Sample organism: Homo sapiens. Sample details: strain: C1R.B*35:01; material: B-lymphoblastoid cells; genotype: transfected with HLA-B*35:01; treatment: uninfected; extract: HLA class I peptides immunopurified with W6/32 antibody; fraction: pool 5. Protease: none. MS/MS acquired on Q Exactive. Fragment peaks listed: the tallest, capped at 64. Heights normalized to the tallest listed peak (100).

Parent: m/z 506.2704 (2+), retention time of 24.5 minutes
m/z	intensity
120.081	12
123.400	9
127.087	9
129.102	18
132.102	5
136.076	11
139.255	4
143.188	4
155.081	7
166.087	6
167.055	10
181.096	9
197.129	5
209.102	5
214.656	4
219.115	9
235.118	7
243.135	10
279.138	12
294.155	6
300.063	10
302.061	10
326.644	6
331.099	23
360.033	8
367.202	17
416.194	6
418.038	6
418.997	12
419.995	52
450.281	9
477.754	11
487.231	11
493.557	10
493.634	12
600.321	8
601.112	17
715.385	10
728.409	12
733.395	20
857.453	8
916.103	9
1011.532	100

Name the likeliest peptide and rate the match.
GPEKIAHIM[+15.9949]
Confidence: 99%

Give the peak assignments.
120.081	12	unknown
123.400	9	unknown
127.087	9	a2
129.102	18	unknown
132.102	5	unknown
136.076	11	unknown
139.255	4	unknown
143.188	4	unknown
155.081	7	b2
166.087	6	unknown
167.055	10	unknown
181.096	9	unknown
197.129	5	unknown
209.102	5	unknown
214.656	4	unknown
219.115	9	unknown
235.118	7	unknown
243.135	10	unknown
279.138	12	y2
294.155	6	unknown
300.063	10	unknown
302.061	10	unknown
326.644	6	unknown
331.099	23	unknown
360.033	8	unknown
367.202	17	b7++
416.194	6	y3
418.038	6	unknown
418.997	12	unknown
419.995	52	unknown
450.281	9	internal KIAH
477.754	11	y8++
487.231	11	y4
493.557	10	unknown
493.634	12	unknown
600.321	8	y5
601.112	17	unknown
715.385	10	b7-H2O
728.409	12	y6
733.395	20	b7
857.453	8	y7
916.103	9	unknown
1011.532	100	p

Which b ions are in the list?
b2 and b7.

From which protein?
Far upstream element-binding protein 2 (KHSRP, Q92945), residues 365 to 373.

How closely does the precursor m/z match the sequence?
m/z (calc) = 506.2682; error = +4.3 ppm.

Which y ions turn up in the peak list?
y2, y3, y4, y5, y6, y7 and y8.